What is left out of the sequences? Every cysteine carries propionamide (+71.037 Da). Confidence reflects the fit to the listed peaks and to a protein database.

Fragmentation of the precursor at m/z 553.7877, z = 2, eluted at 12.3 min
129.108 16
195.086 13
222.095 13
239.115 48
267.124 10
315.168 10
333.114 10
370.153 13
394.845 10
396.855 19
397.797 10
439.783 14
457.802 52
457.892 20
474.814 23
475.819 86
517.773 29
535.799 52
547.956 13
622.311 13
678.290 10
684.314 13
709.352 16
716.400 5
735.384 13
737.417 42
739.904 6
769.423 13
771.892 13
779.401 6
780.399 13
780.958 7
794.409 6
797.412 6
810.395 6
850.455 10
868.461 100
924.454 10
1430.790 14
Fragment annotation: 239.115: b2+; 315.168: internal SNL; 370.153: b3+; 684.314: b6+; 737.417: y6+; 779.401: b7-H2O+; 797.412: b7+; 850.455: y7-H2O+; 868.461: y7+
Rank 1: THMSNLIYK
Est. probability: 0.95
Modifications: none
Formula: C49H79N13O14S
Theoretical neutral mass: 1105.5590 Da
Precursor mass error: +1.7 ppm
Matched intensity: 32%
Bonds covered: 4 of 8
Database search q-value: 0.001
Neutral mass: 1105.561 Da
Residues the ladder does not order: T1-H2, S4-L6, Y8-K9

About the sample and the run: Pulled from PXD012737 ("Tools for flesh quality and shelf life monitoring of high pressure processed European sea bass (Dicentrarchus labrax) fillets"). The biological material was derived from Dicentrarchus labrax. Sample details: run type: pooled QC. The enzyme used for digestion was trypsin. Measurements were performed with TripleTOF 5600 as the instrument.